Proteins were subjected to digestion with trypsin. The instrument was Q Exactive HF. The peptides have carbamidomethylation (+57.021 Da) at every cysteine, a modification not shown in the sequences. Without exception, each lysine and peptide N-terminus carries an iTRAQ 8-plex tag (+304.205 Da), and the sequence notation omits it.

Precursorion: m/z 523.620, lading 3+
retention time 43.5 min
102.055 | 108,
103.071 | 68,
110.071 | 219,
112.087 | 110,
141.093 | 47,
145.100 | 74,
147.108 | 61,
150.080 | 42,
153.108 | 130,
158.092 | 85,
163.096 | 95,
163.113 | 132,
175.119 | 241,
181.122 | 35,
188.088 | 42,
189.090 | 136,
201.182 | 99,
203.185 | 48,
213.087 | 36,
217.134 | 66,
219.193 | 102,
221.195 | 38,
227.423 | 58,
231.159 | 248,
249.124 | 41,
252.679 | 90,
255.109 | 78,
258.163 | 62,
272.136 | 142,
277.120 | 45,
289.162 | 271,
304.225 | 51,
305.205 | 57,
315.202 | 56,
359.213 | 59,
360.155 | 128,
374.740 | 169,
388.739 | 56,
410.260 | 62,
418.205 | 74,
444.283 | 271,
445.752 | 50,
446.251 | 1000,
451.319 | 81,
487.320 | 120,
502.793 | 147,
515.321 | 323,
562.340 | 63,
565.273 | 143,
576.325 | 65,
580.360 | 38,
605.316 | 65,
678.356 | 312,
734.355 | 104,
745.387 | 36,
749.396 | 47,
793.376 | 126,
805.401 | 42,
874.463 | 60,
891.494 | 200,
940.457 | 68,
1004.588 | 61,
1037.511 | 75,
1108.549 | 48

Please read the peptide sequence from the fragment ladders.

The precursor at m/z 523.620 with charge 3+ has a neutral mass of 1567.838 Da.

The y series is read from the C-terminus and starts from water plus a proton (19.018):
y1 175.119: +156.101 = R
y2 289.162: +114.043 = N
y3 418.205: +129.043 = E
y4 565.273: +147.068 = F
y5 678.356: +113.083 = L/I
y6 793.376: +115.020 = D
y7 940.457: +147.081 = F
y8 1037.511: +97.054 = P
y9 1108.549: +71.038 = A
Remaining mass between the last y ion and MH+: 460.30 = R with the terminal +304.21

For the b series, read from the N-terminus and start from a proton (1.007):
b? 891.494: +890.487 = a gap, not read here
b? 1004.588: +113.094 = L/I

The peptide comes out as RAPFDLFENR, calculated mass 1567.841 Da. Telling L from I takes more than these masses.

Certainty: 99%
Fragment ions: 175.12 -> y1+; 289.16 -> y2+; 418.21 -> y3+; 565.27 -> y4+; 678.36 -> y5+; 793.38 -> y6+; 940.46 -> y7+; 1037.51 -> y8+; 1108.55 -> y9+; 231.16 -> b1++; 315.20 -> b3++; 388.74 -> b4++; 891.49 -> b5+; 446.25 -> b5++; 1004.59 -> b6+; 502.79 -> b6++; 576.33 -> b7++; 158.09 -> y1-NH3+; 272.14 -> y2-NH3+; 515.32 -> b2-NH3+; 258.16 -> b2-NH3++; 874.46 -> b5-NH3+; 249.12 -> int(FE-CO); 277.12 -> int(FE); 360.16 -> int(PFD); 102.06 -> imm E; 112.09 -> imm R-NH3